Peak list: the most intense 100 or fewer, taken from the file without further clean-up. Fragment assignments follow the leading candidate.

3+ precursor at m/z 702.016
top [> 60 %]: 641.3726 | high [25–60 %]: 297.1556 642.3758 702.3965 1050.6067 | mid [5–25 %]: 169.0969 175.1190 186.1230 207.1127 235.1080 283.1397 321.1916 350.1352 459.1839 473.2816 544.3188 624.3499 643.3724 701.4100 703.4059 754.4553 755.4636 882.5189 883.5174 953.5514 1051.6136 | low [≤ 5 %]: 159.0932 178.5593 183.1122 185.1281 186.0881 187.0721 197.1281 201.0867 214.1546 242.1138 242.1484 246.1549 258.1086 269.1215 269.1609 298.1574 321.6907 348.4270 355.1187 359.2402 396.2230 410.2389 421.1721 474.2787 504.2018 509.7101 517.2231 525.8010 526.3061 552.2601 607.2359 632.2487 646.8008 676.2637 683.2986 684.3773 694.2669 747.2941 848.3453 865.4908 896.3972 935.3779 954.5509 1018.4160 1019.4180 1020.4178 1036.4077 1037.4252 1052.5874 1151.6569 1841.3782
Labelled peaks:
175.1190,y1
246.1549,y2
359.2402,y3
473.2816,y4
544.3188,y5
641.3726,y6
321.1916,y6(2+)
754.4553,y7
882.5189,y8
953.5514,y9
1050.6067,y10
525.8010,y10(2+)
1151.6569,y11
235.1080,b2
350.1352,b3
421.1721,b4
607.2359,b6
694.2669,b7
624.3499,y6-NH3
865.4908,y8-NH3
676.2637,b7-H2O
747.2941,b8-H2O
848.3453,b9-H2O
935.3779,b10-H2O
207.1127,a2
169.0969,int PA
185.1281,int LA
186.0881,int AN
187.0721,int AD
214.1546,int QL-CO
242.1484,int QL
258.1086,int ADA
283.1397,int PAN
297.1556,int PAQ
396.2230,int LPAN
410.2389,int PAQL
298.1574,int PAQ iso1
321.6907,y6(2+) iso1
642.3758,y6 iso1
755.4636,y7 iso1
883.5174,y8 iso1
954.5509,y9 iso1
1051.6136,y10 iso1
Best hit: YADAGESATSTPAQLPANLAR
Posterior probability: 99%
Source protein: JmjC domain-containing protein (Rmet_1072, Q1LPG8)
Location: 227-247
Taxon: Cupriavidus metallidurans

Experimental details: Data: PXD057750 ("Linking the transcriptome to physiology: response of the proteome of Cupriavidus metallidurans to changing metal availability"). Taxon: Cupriavidus metallidurans CH34. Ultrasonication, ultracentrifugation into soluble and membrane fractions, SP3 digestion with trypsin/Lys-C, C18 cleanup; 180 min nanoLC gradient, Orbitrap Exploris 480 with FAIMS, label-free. Proteolysis: trypsin. The spectra come from Orbitrap Exploris 480, and fragmentation was by HCD.